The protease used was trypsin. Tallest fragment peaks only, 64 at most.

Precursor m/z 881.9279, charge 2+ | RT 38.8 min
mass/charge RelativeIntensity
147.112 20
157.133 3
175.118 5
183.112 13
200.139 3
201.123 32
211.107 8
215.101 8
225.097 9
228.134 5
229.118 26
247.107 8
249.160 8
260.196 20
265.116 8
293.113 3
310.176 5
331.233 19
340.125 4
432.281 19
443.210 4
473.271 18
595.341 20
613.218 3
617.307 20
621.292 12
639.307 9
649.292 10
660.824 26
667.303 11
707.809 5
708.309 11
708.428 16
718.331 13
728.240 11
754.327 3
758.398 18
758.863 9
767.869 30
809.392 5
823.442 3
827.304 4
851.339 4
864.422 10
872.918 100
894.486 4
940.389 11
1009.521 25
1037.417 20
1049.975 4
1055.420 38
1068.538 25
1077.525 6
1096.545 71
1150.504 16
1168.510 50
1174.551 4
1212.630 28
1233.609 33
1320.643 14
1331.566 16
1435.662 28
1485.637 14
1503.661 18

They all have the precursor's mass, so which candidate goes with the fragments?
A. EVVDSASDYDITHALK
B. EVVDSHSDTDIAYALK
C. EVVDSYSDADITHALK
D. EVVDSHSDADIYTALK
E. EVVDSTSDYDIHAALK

The answer is D. In terms of matched b and y ions, the counts are 13 for A, 18 for B, 13 for C, 26 for D and 13 for E.

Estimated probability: 0.99
Fragment assignments: 147.112 = y1 | 201.123 = a2 | 211.107 = b2-H2O | 215.101 = VD internal | 225.097 = SH internal | 229.118 = b2 | 247.107 = YT-H2O internal | 260.196 = y2 | 265.116 = YT internal | 310.176 = b3-H2O | 331.233 = y3 | 340.125 = DSH internal | 432.281 = y4 | 443.210 = b4 | 595.341 = y5 | 617.307 = y11²⁺ | 639.307 = a6 | 649.292 = b6-H2O | 660.824 = y12²⁺ | 667.303 = b6 | 707.809 = b13-H2O²⁺ | 708.428 = y6 | 718.331 = y13²⁺ | 754.327 = b7 | 758.863 = y14-H2O²⁺ | 767.869 = y14²⁺ | 823.442 = y7 | 851.339 = b8-H2O | 872.918 = precursor-H2O²⁺ | 894.486 = y8 | 940.389 = b9 | 1009.521 = y9 | 1037.417 = b10-H2O | 1055.420 = b10 | 1096.545 = y10 | 1150.504 = b11-H2O | 1168.510 = b11 | 1233.609 = y11 | 1320.643 = y12 | 1331.566 = b12 | 1435.662 = y13 | 1485.637 = b14-H2O | 1503.661 = b14